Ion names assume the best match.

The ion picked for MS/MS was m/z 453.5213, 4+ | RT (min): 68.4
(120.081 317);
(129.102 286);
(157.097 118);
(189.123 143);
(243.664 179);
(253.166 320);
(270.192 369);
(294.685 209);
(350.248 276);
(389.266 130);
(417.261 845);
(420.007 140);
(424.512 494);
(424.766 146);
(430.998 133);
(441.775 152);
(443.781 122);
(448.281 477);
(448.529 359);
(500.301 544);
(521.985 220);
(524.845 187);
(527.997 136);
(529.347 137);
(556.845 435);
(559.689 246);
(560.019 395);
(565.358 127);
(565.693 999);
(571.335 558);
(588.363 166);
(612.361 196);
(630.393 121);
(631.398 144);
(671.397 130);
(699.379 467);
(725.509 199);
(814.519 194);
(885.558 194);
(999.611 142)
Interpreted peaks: 120.08 immonium F; 189.12 y2; 253.17 b2-NH3; 270.19 b2; 350.25 y6++; 389.27 a3; 417.26 b3; 500.30 y9++; 556.85 y10++; 571.34 b5; 612.36 y11-NH3++; 814.52 y7; 885.56 y8
Peptide call: LRFPGQLNADLRKLAV
How sure: 0.99
Modified residues: none
Elemental formula: C82H139N25O21
Theoretical neutral mass: 1810.0577 Da
Precursor mass error: -0.9 ppm
Cleavages seen: 9 of 15
Measured neutral mass: 1810.056 Da
Residues the ladder does not order: L1-R2, P4-G5, L11-L14, A15-V16

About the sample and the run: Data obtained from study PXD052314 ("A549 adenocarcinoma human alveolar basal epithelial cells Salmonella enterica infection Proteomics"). The study covers Escherichia coli and Homo sapiens. Sample conditions: strain: A549; material: cells. The peptides went into the measurement without being digested by a protease. Fragment spectra were generated by HCD and measured on Orbitrap Exploris 480.